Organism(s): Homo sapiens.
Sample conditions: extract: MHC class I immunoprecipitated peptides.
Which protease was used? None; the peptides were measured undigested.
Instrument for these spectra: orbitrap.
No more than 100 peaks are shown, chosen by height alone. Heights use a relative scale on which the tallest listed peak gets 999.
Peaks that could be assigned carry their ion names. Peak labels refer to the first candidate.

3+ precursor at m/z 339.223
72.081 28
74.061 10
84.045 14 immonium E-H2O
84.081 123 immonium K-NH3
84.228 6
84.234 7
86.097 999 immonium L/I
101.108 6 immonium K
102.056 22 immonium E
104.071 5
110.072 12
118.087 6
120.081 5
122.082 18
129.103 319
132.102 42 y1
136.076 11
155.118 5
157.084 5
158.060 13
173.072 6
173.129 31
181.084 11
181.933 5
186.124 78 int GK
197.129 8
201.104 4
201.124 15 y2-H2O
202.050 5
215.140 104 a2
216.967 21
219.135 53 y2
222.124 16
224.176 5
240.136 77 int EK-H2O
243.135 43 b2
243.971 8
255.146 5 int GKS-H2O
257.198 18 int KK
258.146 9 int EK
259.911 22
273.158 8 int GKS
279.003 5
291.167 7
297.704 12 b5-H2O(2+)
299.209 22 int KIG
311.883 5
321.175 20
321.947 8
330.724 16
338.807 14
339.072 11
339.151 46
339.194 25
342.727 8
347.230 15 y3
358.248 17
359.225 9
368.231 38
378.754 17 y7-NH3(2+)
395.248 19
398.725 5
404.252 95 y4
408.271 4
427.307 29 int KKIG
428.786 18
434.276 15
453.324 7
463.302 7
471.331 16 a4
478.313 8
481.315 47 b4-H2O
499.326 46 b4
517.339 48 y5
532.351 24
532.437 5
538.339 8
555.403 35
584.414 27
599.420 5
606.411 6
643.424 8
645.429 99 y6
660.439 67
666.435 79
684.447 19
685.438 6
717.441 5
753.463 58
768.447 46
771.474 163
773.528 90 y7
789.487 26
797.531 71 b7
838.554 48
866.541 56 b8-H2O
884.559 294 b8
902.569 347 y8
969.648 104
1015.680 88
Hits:
1. LEKKIGKSI | 0.99
Modified residues: none
Calculated mass: 1014.6437 Da
Backbone bonds with an ion: 8 of 8
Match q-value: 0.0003
Protein match: Eukaryotic elongation factor 2 kinase (EEF2K, O00418)
Position in protein: 514-522
Precursor neutral mass: 1014.647 Da
Residues the ladder does not order: none